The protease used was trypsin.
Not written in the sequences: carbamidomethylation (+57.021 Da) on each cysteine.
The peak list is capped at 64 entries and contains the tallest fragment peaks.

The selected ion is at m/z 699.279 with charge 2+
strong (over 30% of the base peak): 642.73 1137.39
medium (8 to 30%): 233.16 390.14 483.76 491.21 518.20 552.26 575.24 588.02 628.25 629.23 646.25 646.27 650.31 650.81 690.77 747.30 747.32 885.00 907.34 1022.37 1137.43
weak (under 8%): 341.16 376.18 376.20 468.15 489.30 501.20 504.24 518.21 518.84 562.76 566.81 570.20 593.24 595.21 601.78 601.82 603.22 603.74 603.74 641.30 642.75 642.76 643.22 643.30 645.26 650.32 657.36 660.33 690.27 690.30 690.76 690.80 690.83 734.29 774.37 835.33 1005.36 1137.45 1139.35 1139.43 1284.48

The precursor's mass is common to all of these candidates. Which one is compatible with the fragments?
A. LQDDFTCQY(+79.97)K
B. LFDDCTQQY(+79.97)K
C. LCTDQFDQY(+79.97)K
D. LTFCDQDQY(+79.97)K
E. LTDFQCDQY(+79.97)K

Choose B, LFDDCTQQY(+79.97)K.

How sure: confident
Peak assignments: 1137.39 [y8]; 642.73 [y9++]; 1022.37 [y7]; 233.16 [a2]; 390.14 [y2]; 629.23 [y4-NH3]; 491.21 [b4]; 907.34 [y6]; 747.30 [y5]; 518.20 [y3]; 646.27 [y4]; 628.25 [y4-H2O]; 690.77 [p-H2O++ 13C]; 690.76 [p-NH3++]; 1284.48 [y9]; 734.29 [b6-H2O]; 376.18 [b3]; 690.27 [p-H2O++]; 1005.36 [y7-NH3]